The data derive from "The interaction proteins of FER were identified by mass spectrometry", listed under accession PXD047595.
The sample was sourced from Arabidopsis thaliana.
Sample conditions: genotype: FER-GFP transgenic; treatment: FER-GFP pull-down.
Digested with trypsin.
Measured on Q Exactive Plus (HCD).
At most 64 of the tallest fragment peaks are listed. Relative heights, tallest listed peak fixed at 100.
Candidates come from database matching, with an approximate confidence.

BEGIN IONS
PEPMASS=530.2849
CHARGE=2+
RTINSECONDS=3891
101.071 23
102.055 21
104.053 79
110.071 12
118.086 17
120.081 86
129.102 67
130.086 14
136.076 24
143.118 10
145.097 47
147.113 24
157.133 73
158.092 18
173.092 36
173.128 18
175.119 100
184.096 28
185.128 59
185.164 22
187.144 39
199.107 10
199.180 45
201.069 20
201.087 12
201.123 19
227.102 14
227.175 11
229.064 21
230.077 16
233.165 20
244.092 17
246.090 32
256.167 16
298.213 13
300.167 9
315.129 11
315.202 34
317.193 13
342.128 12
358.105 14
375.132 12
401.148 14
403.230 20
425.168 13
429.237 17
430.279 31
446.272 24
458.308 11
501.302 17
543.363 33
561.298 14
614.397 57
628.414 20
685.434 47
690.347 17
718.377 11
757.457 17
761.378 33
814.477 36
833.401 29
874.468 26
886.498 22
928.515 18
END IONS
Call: MNEAAILAAR
Reliability: 0.99
Modified residues: none
Formula: C44H78N14O14S
Theoretical neutral mass: 1058.5543 Da
Precursor error: +0.9 ppm
Intensity explained: 34%
Bond coverage: 8 of 9
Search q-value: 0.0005
Order not shown by the fragments: none
Fragment assignments: 175.119 y1+, 317.193 y3+, 430.279 y4+, 543.363 y5+, 614.397 y6+, 685.434 y7+, 814.477 y8+, 928.515 y9+, 246.090 b2+, 375.132 b3+, 158.092 y1-NH3+, 300.167 y3-NH3+, 229.064 b2-NH3+, 358.105 b3-NH3+, 256.167 AAI internal, 298.213 AIL internal, 315.129 NEA internal, 102.055 imm. E, 104.053 imm. M